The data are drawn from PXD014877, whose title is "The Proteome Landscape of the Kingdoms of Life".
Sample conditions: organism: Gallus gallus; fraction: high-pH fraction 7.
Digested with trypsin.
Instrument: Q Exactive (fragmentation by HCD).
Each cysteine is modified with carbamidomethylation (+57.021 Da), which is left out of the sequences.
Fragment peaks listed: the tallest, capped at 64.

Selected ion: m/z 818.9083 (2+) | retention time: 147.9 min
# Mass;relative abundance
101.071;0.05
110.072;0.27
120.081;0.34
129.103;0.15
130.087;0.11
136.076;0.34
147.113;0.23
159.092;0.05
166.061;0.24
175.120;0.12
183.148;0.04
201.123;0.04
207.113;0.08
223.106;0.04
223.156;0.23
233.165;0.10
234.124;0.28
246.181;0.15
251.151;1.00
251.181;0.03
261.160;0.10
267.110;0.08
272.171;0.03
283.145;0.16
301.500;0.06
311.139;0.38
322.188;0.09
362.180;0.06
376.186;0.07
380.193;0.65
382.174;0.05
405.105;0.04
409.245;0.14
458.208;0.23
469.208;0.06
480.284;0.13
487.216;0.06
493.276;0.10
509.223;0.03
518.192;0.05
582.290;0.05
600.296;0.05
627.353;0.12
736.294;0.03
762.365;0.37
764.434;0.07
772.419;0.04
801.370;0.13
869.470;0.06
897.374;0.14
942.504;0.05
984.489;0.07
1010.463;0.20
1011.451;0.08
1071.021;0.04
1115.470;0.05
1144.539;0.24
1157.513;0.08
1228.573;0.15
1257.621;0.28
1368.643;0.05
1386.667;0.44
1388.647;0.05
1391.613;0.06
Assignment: LHEICDEIFAYVK
Match confidence: almost certain, 99%
Theoretical neutral mass: 1635.7967 Da
Precursor mass error: +3.3 ppm
Cleavages seen: 12 of 12
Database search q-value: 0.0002
From protein: Bromodomain adjacent to zinc finger domain protein 1A (BAZ1A, A0A8V0XR86)
Protein positions: 101-113
Organism: Gallus gallus
Measured neutral mass: 1635.802 Da
Stretches of unproven order: none
Peak annotations: 110.072 imm. H, 120.081 imm. F, 129.103 y1-H2O, 130.087 y1-NH3, 136.076 imm. Y, 147.113 y1, 223.156 a2, 233.165 int. IF-CO, 246.181 y2, 251.151 b2, 261.160 int. IF, 267.110 int. HE, 362.180 b3-H2O, 380.193 b3, 382.174 int. FAY, 405.105 int. CDE, 409.245 y3, 480.284 y4, 493.276 b4, 518.192 int. EICD, 627.353 y5, 762.365 y12 2+, 869.470 y7, 897.374 b7, 984.489 y8, 1010.463 b8, 1144.539 y9, 1157.513 b9, 1228.573 b10, 1257.621 y10, 1368.643 y11-H2O, 1386.667 y11, 1391.613 b11